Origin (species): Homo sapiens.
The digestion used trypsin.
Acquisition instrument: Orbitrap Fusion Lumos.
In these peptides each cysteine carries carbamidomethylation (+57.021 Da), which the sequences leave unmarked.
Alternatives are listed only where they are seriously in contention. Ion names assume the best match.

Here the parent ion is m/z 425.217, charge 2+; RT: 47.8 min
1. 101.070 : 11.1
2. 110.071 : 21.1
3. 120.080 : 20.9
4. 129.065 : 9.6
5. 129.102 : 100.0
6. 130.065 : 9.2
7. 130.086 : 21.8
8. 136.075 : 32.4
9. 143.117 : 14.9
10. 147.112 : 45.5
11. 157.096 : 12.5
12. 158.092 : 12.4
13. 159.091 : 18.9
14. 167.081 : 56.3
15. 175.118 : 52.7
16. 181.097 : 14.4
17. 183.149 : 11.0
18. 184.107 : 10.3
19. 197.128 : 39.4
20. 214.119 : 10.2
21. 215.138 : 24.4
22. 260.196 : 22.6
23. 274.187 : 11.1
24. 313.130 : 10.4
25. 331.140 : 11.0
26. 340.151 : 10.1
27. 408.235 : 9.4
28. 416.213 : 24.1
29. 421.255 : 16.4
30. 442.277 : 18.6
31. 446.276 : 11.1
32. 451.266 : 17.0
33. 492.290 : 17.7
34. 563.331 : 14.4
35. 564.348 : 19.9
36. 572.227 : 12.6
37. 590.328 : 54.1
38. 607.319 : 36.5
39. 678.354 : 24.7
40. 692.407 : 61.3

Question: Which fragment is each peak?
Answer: 101.070 = a1; 129.102 = y1-H2O; 130.086 = y1-NH3; 147.112 = y1; 159.091 = imm(W); 260.196 = y2; 313.130 = int(GSW-H2O); 331.140 = int(GSW); 416.213 = precursor-H2O(2+); 446.276 = y3; 572.227 = b5-H2O; 590.328 = y5

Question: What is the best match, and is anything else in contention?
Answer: QMGSWLK, confident
Probably mixed in: GVGAIYIR, 2+, precursor 424.75. Ions: 157.096 = b2; 175.118 = y1; 214.119 = b3; 451.266 = y3; 564.348 = y4; 692.407 = y6